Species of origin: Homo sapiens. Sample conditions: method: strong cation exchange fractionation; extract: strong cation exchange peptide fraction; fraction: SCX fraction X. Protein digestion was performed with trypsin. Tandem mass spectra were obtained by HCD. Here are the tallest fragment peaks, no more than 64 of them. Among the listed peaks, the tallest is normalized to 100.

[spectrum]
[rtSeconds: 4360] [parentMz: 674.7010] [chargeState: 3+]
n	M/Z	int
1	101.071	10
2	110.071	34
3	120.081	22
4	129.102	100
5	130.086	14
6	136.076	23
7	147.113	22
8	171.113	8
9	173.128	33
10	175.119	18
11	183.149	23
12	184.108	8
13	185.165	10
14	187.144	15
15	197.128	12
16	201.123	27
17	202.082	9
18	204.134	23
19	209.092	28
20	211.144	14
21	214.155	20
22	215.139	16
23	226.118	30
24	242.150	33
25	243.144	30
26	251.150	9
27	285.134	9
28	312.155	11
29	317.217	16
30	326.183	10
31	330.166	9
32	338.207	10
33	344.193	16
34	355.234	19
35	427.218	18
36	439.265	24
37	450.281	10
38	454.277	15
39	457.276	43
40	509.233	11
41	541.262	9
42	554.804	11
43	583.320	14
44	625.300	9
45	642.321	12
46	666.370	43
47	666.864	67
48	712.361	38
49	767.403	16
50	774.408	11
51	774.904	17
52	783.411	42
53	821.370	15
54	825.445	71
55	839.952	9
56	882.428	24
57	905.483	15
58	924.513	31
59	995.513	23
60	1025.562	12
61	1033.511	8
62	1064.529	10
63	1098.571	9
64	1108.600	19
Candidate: NKTIPLTDNTVIEEHLGK 0.99
PTMs: none | Chemical formula: C88H148N24O30 | Monoisotopic mass: 2021.0793 Da | Precursor error: +0.9 ppm | Matched intensity: 51% | Backbone bonds with an ion: 12 of 17 | Species: Homo sapiens | Observed mass: 2021.081 Da | Residues whose order the peaks leave open: N1-K2, P5-N9
Interpreted peaks: immonium H 110.071, y1-H2O 129.102, y1-NH3 130.086, y1 147.113, y2 204.134, b2-NH3 226.118, b2 243.144, internal LTD-H2O 312.155, y3 317.217, b3-H2O 326.183, internal LTD 330.166, b3 344.193, internal PLTD 427.218, b4-H2O 439.265, y4 454.277, b4 457.276, internal IEEH 509.233, internal PLTDN 541.262, y5 583.320, y6 712.361, y14-H2O++ 774.408, y14-NH3++ 774.904, y14++ 783.411, y7 825.445, y15++ 839.952, y8 924.513, y9 1025.562, b10 1098.571